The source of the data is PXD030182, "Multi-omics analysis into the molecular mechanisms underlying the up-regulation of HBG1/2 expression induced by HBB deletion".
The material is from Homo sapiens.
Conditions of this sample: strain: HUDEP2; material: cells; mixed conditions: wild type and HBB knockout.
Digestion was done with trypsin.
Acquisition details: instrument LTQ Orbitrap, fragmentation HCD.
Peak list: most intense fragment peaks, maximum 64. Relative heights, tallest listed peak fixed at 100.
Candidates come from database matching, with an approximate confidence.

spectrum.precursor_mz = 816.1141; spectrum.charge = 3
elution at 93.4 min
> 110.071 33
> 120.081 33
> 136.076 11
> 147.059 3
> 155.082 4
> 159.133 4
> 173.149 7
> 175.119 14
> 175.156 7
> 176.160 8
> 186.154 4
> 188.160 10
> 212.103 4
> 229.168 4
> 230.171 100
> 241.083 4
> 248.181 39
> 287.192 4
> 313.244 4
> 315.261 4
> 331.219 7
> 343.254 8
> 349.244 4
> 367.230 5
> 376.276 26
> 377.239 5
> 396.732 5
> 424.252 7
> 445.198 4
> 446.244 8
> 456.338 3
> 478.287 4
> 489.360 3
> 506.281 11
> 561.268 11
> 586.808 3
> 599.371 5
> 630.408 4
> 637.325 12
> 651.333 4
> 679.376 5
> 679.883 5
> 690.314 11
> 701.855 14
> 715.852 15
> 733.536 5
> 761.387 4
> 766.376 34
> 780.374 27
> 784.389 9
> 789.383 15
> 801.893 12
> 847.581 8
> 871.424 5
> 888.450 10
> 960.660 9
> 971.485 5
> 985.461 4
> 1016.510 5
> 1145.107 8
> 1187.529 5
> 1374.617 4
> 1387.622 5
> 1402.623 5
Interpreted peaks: 120.081 imm. F | 230.171 whole tag | 349.244 a1 | 376.276 y1 | 377.239 b1 | 478.287 a2 | 506.281 b2 | 630.408 y7++ | 637.325 b3 | 733.536 y2 | 766.376 b4-H2O | 784.389 b4 | 847.581 y3 | 871.424 b5 | 960.660 y4 | 985.461 b6 | 1187.529 b8 | 1387.622 b10
Proposed sequence: [TMT6plex]-FEMFSNSDEAVINK[TMT6plex]K[TMT6plex] (prob. 0.99)
Monoisotopic mass: 2445.3182 Da; Precursor mass error: +0.9 ppm; Share of listed intensity explained: 42%; Protein match: F-box/LRR-repeat protein 20 (FBXL20, Q96IG2); Residues: 13-27; Observed mass: 2445.320 Da